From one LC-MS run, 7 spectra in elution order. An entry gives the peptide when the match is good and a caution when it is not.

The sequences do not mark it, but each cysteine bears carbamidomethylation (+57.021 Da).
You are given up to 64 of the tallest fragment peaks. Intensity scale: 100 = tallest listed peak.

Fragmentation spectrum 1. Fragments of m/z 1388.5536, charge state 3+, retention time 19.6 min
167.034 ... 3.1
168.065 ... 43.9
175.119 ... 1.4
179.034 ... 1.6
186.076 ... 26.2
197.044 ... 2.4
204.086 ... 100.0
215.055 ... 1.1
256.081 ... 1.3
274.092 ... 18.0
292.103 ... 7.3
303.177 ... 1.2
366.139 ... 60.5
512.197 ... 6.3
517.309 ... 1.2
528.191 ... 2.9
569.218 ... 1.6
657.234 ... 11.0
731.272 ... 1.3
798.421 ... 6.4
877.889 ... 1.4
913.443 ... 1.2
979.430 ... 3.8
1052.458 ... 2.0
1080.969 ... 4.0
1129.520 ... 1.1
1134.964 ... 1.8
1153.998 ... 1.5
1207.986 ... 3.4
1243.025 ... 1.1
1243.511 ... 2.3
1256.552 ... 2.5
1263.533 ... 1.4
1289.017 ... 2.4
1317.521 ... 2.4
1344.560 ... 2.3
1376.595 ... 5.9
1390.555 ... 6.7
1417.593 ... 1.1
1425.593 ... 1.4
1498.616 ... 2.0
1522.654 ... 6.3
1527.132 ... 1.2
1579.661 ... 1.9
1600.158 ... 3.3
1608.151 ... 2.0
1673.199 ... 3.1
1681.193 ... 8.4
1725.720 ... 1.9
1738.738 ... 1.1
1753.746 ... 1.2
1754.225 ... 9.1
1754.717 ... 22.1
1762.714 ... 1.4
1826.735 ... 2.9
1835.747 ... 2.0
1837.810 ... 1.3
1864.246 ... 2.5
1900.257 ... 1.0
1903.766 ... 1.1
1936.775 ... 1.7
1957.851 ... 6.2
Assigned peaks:
m/z 175.119: y1
m/z 303.177: y2
m/z 517.309: y4
m/z 798.421: y7
m/z 913.443: y8
m/z 1129.520: y10
m/z 168.065: ox HexNAc-2H2O
m/z 186.076: ox HexNAc-H2O
m/z 204.086: ox HexNAc
m/z 274.092: ox NeuAc-H2O
m/z 292.103: ox NeuAc
m/z 366.139: ox HexHexNAc
m/z 512.197: ox HexHexNAcFuc
m/z 528.191: ox Hex2HexNAc
m/z 657.234: ox HexHexNAcNeuAc
m/z 877.889: Y0^2+
m/z 979.430: Y1^2+
m/z 1052.458: Y1+Fuc^2+
m/z 1080.969: Y2^2+
m/z 1153.998: Y2+Fuc^2+
m/z 1243.025: Y4^2+
m/z 1957.851: Y1
Ranking:
1. GYYNQSEDGSHTLQR carrying about 2409 Da of N-glycan of unsettled composition (probable)

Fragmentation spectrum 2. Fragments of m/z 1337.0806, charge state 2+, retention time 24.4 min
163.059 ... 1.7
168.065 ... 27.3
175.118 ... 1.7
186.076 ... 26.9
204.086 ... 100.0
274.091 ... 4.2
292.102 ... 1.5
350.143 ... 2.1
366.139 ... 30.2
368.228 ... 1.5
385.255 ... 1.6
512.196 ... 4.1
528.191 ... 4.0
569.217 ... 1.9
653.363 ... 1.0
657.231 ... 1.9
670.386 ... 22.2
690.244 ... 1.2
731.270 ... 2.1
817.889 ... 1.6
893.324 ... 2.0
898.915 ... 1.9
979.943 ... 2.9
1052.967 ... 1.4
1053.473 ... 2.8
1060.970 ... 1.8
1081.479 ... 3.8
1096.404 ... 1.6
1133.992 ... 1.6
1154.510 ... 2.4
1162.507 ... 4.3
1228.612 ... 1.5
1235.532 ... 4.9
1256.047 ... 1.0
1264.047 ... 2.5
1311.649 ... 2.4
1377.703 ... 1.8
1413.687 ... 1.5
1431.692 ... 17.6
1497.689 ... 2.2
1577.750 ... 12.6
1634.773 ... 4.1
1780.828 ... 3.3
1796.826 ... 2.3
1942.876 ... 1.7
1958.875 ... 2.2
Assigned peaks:
m/z 175.118: y1
m/z 385.255: y3
m/z 670.386: y6
m/z 368.228: y3-NH3
m/z 653.363: y6-NH3
m/z 168.065: ox HexNAc-2H2O
m/z 186.076: ox HexNAc-H2O
m/z 204.086: ox HexNAc
m/z 366.139: ox HexHexNAc
m/z 512.196: ox HexHexNAcFuc
m/z 528.191: ox Hex2HexNAc
m/z 817.889: Y2^2+
m/z 898.915: Y3^2+
m/z 979.943: Y4^2+
m/z 1060.970: Y5^2+
m/z 1228.612: Y0
m/z 1431.692: Y1
m/z 1577.750: Y1+Fuc
m/z 1634.773: Y2
m/z 1780.828: Y2+Fuc
m/z 1796.826: Y3
m/z 1958.875: Y4
Ranking:
1. ENISDPTSPLR with an N-glycan of about 1445 Da, composition not settled (probable)

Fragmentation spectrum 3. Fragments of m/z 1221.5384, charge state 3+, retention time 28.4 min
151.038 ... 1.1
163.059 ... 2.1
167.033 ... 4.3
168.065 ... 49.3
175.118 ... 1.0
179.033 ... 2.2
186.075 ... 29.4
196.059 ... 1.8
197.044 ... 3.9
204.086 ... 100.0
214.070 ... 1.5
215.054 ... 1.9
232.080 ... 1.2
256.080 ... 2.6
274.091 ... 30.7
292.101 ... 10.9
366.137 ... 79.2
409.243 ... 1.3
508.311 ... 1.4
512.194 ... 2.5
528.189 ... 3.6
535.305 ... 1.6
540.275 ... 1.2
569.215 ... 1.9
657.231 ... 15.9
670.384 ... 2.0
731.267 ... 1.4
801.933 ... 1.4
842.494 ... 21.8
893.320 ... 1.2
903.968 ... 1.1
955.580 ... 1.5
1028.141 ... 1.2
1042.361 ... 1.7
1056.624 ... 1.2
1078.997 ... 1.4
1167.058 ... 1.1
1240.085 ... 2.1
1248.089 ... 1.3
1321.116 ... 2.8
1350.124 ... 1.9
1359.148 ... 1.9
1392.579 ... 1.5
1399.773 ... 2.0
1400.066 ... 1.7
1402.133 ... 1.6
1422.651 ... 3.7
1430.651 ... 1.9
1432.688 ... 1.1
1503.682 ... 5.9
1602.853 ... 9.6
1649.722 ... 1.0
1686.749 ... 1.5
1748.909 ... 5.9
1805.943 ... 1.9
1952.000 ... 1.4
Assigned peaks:
m/z 535.305: y5
m/z 842.494: y8
m/z 955.580: y9
m/z 1056.624: y10
m/z 540.275: b6-H2O
m/z 168.065: ox HexNAc-2H2O
m/z 186.075: ox HexNAc-H2O
m/z 204.086: ox HexNAc
m/z 274.091: ox NeuAc-H2O
m/z 292.101: ox NeuAc
m/z 366.137: ox HexHexNAc
m/z 512.194: ox HexHexNAcFuc
m/z 528.189: ox Hex2HexNAc
m/z 657.231: ox HexHexNAcNeuAc
m/z 801.933: Y1^2+
m/z 1399.773: Y0
m/z 1602.853: Y1
m/z 1748.909: Y1+Fuc
m/z 1805.943: Y2
m/z 1952.000: Y2+Fuc
m/z 409.243: internal TLPP
m/z 508.311: internal PPITV
Ranking:
1. ASN[Glycan:HexNAc5Hex5Fuc1NeuAc1]ATLPPITVTSK (probable)
Precursor mass error: +2.0 ppm

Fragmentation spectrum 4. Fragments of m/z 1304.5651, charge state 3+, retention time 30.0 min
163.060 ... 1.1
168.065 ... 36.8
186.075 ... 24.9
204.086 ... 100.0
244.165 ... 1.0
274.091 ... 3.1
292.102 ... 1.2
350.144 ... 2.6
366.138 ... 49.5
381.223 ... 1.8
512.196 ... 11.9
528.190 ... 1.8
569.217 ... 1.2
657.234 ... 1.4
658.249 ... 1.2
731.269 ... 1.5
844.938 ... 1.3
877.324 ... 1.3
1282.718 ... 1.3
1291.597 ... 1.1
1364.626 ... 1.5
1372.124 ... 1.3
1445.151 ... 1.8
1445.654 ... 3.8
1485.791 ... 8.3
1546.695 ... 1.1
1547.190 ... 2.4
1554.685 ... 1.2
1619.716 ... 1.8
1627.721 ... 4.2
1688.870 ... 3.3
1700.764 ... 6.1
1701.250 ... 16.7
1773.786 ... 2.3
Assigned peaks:
m/z 244.165: y2
m/z 381.223: y3
m/z 168.065: ox HexNAc-2H2O
m/z 186.075: ox HexNAc-H2O
m/z 204.086: ox HexNAc
m/z 274.091: ox NeuAc-H2O
m/z 292.102: ox NeuAc
m/z 366.138: ox HexHexNAc
m/z 512.196: ox HexHexNAcFuc
m/z 528.190: ox Hex2HexNAc
m/z 657.234: ox HexHexNAcNeuAc
m/z 844.938: Y2^2+
m/z 1282.718: Y0
m/z 1485.791: Y1
m/z 1688.870: Y2
Ranking:
1. AEFN[Glycan:HexNAc6Hex6Fuc1NeuAc1]ITLIHPK via the M+1 peak (probable)

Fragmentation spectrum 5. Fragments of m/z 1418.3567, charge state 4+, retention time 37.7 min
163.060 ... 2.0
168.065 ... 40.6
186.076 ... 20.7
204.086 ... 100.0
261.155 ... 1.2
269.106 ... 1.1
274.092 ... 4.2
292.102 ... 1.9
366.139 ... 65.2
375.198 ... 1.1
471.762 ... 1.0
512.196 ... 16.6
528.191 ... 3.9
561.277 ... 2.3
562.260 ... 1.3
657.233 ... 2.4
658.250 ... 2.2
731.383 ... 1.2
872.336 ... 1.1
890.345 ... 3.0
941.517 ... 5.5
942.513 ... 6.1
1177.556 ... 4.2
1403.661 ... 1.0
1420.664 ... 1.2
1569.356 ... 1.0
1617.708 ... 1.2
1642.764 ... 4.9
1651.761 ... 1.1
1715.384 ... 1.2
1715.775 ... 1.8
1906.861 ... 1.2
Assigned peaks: -
Ranking: no peptide assigned

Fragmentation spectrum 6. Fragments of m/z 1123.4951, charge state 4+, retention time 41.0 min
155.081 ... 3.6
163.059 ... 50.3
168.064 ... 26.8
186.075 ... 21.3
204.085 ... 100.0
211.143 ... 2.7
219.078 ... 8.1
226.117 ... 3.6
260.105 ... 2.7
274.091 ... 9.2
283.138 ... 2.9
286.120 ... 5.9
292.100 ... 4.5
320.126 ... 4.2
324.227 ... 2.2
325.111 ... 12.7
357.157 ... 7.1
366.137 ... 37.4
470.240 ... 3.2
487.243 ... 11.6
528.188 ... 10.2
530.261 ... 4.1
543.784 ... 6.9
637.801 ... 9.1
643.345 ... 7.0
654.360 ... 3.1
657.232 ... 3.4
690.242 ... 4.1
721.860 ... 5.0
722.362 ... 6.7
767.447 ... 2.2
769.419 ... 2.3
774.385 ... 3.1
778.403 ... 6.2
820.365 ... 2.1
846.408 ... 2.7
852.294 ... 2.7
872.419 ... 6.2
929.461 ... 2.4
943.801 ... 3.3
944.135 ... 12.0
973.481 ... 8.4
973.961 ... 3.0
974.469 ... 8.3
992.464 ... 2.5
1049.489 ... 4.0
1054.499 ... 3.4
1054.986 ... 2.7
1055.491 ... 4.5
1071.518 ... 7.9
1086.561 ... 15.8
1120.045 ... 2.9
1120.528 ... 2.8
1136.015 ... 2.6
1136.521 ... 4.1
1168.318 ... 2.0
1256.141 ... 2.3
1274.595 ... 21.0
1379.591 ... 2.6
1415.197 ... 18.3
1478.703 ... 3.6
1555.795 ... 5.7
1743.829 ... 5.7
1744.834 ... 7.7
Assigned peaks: -
Ranking: unidentified

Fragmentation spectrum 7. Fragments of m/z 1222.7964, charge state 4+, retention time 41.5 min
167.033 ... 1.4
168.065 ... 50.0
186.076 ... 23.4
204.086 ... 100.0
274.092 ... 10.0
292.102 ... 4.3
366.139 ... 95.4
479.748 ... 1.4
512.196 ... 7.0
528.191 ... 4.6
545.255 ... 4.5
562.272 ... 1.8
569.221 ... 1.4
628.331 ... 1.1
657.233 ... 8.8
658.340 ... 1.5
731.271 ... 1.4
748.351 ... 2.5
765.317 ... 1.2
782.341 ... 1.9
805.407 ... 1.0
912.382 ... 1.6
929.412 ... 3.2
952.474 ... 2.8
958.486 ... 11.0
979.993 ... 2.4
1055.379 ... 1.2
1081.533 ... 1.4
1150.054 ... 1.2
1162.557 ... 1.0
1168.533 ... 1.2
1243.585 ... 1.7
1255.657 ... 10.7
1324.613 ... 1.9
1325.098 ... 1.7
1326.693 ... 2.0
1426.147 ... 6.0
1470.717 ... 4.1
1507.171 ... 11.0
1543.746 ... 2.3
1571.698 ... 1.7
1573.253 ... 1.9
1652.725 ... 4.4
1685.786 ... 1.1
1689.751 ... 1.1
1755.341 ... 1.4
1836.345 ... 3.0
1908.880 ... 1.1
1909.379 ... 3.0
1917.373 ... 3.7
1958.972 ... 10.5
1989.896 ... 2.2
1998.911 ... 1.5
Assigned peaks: -
Ranking: unknown

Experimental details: Enzymatic digestion was performed using trypsin. Fragmentation | HCD.